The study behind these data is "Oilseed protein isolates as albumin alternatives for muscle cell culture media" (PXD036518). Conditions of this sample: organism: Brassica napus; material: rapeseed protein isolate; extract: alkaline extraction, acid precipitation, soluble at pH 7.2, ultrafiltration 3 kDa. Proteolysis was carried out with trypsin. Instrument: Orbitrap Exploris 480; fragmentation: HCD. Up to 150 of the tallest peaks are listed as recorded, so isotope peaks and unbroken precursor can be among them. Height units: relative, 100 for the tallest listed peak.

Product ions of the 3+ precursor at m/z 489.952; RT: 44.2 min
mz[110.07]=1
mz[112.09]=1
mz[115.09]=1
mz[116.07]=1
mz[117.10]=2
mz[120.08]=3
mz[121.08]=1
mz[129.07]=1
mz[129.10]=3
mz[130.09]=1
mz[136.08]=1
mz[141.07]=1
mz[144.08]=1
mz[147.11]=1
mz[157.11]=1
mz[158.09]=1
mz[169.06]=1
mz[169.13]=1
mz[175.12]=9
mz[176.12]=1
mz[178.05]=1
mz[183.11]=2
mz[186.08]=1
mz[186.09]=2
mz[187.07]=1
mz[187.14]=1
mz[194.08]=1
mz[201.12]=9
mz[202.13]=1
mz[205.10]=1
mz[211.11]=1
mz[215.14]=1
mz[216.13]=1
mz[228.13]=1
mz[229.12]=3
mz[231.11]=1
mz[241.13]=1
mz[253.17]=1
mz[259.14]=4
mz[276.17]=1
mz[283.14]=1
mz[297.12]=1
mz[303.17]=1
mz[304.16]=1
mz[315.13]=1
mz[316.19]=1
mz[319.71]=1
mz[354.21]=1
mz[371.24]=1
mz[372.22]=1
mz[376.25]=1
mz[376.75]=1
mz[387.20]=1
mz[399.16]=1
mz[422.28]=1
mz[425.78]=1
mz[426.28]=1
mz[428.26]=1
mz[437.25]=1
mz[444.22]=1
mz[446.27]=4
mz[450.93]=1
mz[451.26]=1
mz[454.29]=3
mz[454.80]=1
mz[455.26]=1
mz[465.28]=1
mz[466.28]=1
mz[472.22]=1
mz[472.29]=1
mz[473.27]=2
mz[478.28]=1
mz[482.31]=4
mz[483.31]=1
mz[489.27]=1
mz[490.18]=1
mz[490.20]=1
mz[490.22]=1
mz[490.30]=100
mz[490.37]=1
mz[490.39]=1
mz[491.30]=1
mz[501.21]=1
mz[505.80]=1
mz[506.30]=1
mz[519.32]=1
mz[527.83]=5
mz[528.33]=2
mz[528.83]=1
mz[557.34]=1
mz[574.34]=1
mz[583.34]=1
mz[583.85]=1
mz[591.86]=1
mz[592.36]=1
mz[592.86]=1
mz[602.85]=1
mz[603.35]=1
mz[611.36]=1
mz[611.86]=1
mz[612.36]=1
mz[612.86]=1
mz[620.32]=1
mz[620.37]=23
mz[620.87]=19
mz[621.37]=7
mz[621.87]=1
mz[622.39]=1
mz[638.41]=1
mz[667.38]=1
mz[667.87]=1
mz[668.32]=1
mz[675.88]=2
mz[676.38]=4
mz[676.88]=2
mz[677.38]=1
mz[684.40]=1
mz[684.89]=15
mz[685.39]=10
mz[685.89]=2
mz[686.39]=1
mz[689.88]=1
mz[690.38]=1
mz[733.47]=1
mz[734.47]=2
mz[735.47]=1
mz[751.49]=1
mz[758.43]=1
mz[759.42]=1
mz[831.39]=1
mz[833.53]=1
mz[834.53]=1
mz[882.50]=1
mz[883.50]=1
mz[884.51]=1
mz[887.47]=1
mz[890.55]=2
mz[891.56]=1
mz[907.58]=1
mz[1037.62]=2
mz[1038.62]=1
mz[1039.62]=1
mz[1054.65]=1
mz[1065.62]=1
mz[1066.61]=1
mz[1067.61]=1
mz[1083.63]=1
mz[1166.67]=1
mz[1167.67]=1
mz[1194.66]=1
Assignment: VQ(+0.98)GQFGVIRPPLR [0.99]
Modifications: deamidation on Q2
Chemical formula: C67H110N20O17
Precursor neutral mass: 1466.834 Da
Annotated peaks:
m/z 175.12: y1
m/z 482.31: y4
m/z 638.41: y5
m/z 319.71: y5 2+
m/z 751.49: y6
m/z 376.25: y6 2+
m/z 425.78: y7 2+
m/z 907.58: y8
m/z 454.29: y8 2+
m/z 1054.65: y9
m/z 527.83: y9 2+
m/z 591.86: y10 2+
m/z 620.37: y11 2+
m/z 684.89: y12 2+
m/z 229.12: b2
m/z 157.11: y1-H2O
m/z 158.09: y1-NH3
m/z 465.28: y4-NH3
m/z 734.47: y6-NH3
m/z 833.53: y7-NH3
m/z 890.55: y8-NH3
m/z 1037.62: y9-NH3
m/z 519.32: y9-NH3 2+
m/z 583.34: y10-NH3 2+
m/z 611.86: y11-NH3 2+
m/z 676.38: y12-NH3 2+
m/z 211.11: b2-H2O
m/z 201.12: a2
m/z 186.09: int. GQ
m/z 187.07: int. Q(+0.98)G
m/z 205.10: int. FG
m/z 304.16: int. FGV
m/z 315.13: int. Q(+0.98)GQ
m/z 426.28: int. GVIR
m/z 112.09: immonium R-NH3
m/z 120.08: immonium F
m/z 121.08: immonium F isotope
m/z 176.12: y1 isotope
m/z 202.13: a2 isotope
m/z 376.75: y6 2+ isotope
m/z 454.80: y8 2+ isotope
m/z 466.28: y4-NH3 isotope
m/z 483.31: y4 isotope
m/z 528.33: y9 2+ isotope
m/z 528.83: y9 2+ 2nd isotope
m/z 583.85: y10-NH3 2+ isotope
m/z 592.36: y10 2+ isotope
m/z 592.86: y10 2+ 2nd isotope
m/z 612.36: y11-NH3 2+ isotope
m/z 612.86: y11-NH3 2+ 2nd isotope
m/z 620.87: y11 2+ isotope
m/z 621.37: y11 2+ 2nd isotope
m/z 621.87: y11 2+ 3rd isotope
m/z 676.88: y12-NH3 2+ isotope
m/z 677.38: y12-NH3 2+ 2nd isotope
m/z 685.39: y12 2+ isotope
m/z 685.89: y12 2+ 2nd isotope
m/z 735.47: y6-NH3 isotope
m/z 834.53: y7-NH3 isotope
m/z 891.56: y8-NH3 isotope
m/z 1038.62: y9-NH3 isotope
m/z 1039.62: y9-NH3 2nd isotope